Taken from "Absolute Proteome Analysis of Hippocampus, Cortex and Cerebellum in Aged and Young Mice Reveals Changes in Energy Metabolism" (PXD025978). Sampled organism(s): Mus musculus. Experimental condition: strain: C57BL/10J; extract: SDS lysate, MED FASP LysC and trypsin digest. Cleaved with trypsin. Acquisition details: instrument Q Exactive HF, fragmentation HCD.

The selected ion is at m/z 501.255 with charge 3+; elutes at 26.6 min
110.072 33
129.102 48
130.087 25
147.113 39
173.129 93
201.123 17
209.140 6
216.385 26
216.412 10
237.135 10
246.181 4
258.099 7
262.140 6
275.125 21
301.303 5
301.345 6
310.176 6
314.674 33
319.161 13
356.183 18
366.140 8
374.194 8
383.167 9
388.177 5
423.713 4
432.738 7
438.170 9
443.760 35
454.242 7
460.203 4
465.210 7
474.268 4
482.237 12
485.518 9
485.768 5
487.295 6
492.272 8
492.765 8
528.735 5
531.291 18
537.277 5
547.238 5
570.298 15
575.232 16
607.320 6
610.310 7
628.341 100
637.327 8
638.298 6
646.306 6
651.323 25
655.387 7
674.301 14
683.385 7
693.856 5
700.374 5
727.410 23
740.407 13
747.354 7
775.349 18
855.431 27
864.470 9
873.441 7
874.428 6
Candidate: SLDNAHHVPGGGNVK
Probability: 0.99
Mods: none
Molecular formula: C63H100N22O21
Bonds covered: 8 of 14
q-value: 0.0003
Specificity: one end was not made by the enzyme
Order not fixed by the main ion series: S1-L2, D3-H6, G11-N13
Annotation: 147.113 = y1 +K, 246.181 = y2 +V, 474.268 = y5 +GGN, 531.291 = y6 +G, 628.341 = y7 +P, 314.674 = y7 2+, 727.410 = y8 +V, 864.470 = y9 +H, 432.738 = y9 2+, 651.323 = y13 2+, 201.123 = b2 +SL, 775.349 = b7, 388.177 = b7 2+, 129.102 = y1-H2O, 130.087 = y1-NH3, 173.129 = a2, 747.354 = a7, 209.140 = int. HV-CO, 237.135 = int. HV, 275.125 = int. HH, 374.194 = int. HHV, 383.167 = int. PGGGN, 438.170 = int. DNAH, 460.203 = int. NAHH, 482.237 = int. PGGGNV, 110.072 = H immonium